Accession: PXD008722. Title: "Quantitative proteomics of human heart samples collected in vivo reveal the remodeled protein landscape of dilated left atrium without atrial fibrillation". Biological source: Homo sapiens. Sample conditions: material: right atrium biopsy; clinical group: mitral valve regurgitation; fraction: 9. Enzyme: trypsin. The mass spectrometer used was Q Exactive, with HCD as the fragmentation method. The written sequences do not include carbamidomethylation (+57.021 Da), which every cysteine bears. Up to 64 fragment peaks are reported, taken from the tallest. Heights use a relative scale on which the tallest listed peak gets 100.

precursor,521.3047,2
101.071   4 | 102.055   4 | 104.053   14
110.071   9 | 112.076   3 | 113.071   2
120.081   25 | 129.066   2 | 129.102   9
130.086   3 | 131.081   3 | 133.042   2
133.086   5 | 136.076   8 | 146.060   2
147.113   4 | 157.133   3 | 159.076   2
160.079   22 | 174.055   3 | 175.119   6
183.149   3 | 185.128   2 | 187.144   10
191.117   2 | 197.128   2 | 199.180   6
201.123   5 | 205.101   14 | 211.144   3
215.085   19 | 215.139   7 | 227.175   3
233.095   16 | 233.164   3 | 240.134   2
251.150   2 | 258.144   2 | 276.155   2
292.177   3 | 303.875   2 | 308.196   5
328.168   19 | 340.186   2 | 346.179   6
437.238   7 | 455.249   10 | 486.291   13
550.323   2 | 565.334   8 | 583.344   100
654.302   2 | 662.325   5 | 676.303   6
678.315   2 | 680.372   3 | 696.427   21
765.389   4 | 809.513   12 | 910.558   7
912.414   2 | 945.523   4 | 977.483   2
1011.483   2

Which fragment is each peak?
m/z 147.11: y1
m/z 276.16: y2
m/z 486.29: y4
m/z 583.34: y5
m/z 292.18: y5^2+
m/z 696.43: y6
m/z 809.51: y7
m/z 910.56: y8
m/z 233.10: b2
m/z 346.18: b3
m/z 129.10: y1-18
m/z 130.09: y1-17
m/z 258.14: y2-18
m/z 565.33: y5-18
m/z 215.09: b2-18
m/z 328.17: b3-18
m/z 205.10: a2
m/z 183.15: int. LP-28
m/z 187.14: int. TI-28
m/z 197.13: int. TI-18
m/z 199.18: int. IL-28
m/z 211.14: int. LP
m/z 215.14: int. TI
m/z 227.18: int. IL
m/z 308.20: int. LPP
m/z 340.19: int. PLE
m/z 437.24: int. PPLE
m/z 102.06: imm. E
m/z 104.05: imm. M

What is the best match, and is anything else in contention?
MTILPPLEK (prob. 99%)

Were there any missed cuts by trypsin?
Count: 0.